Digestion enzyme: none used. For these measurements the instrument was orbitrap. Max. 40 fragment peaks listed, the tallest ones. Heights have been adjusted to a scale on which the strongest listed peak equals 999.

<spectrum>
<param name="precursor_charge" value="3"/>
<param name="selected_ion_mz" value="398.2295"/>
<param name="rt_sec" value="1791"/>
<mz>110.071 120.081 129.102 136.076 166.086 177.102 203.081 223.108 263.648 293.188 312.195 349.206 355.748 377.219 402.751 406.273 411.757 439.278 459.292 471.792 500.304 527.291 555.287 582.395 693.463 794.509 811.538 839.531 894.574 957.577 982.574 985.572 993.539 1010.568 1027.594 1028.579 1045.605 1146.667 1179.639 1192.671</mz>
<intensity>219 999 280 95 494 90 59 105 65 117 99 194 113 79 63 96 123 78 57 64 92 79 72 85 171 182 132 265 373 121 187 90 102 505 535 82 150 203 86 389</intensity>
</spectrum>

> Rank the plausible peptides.
- RRRLKEMGF [very high, 99%]

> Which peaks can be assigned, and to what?
imm F 120.08, y1 166.09, y2 223.11, b5 2+ 355.75, b6-NH3 2+ 411.76, b4 582.40, b5-NH3 693.46, a6 811.54, b6 839.53, b8-NH3 1010.57, b8 1027.59, p 1192.67